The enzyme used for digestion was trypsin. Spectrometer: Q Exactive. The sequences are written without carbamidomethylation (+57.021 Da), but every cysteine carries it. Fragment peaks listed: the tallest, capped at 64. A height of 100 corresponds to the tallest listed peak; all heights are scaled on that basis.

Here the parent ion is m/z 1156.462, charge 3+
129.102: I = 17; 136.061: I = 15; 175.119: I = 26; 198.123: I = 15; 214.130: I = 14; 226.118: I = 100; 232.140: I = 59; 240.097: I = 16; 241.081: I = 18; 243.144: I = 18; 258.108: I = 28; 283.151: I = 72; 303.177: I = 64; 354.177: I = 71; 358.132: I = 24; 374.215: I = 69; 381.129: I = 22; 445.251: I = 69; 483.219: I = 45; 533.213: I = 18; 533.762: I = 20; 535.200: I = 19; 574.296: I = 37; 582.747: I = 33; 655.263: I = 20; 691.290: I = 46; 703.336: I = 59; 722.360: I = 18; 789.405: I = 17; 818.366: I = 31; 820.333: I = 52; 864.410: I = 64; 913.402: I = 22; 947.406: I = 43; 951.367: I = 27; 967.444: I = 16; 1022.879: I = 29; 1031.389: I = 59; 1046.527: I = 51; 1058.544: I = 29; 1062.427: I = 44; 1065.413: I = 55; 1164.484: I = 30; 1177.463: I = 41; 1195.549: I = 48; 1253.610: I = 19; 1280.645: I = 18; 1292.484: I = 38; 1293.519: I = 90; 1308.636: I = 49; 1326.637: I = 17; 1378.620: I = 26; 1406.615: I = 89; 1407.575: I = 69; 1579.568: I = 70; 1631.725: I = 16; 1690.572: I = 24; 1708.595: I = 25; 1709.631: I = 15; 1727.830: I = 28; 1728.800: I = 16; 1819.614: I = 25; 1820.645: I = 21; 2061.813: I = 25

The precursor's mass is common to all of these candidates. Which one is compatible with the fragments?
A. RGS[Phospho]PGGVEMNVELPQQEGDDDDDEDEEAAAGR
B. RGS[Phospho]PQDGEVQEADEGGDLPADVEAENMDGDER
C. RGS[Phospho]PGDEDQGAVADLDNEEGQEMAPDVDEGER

A, peptide RGS[Phospho]PGGVEMNVELPQQEGDDDDDEDEEAAAGR. How many b and y ions does each candidate match? 28 for A, 3 for B and 4 for C.

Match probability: 0.99
Annotated peaks: internal-PQ at 226.12, b12 at 1293.52, b13 at 1406.62, b3-H3PO4 at 283.15, internal-PQQ at 354.18, y15 at 1579.57, y4 at 374.22, y5 at 445.25, y3 at 303.18, y19++ at 1031.39, y2 at 232.14, y7 at 703.34, b10 at 1065.41, b8 at 820.33, b13-H3PO4 at 1308.64, b12-H3PO4 at 1195.55, b7 at 691.29, internal-PQQE at 483.22, y10 at 1062.43, y9 at 947.41, y11 at 1177.46, y12 at 1292.48, y6 at 574.30, b11++ at 582.75, y8 at 818.37, b11 at 1164.48, y19-NH3++ at 1022.88, internal-QE at 258.11, b9 at 951.37, y1 at 175.12, a13 at 1378.62, y16 at 1708.60, y17-NH3 at 1819.61, y16-H2O at 1690.57, b3 at 381.13, internal-PQQEGD at 655.26, b11-H3PO4++ at 533.76, b5 at 535.20, b8-H3PO4 at 722.36, b10++ at 533.21, b15 at 1631.73, b10-H3PO4 at 967.44, internal-QE-H2O at 240.10, internal-PQ-CO at 198.12, b2 at 214.13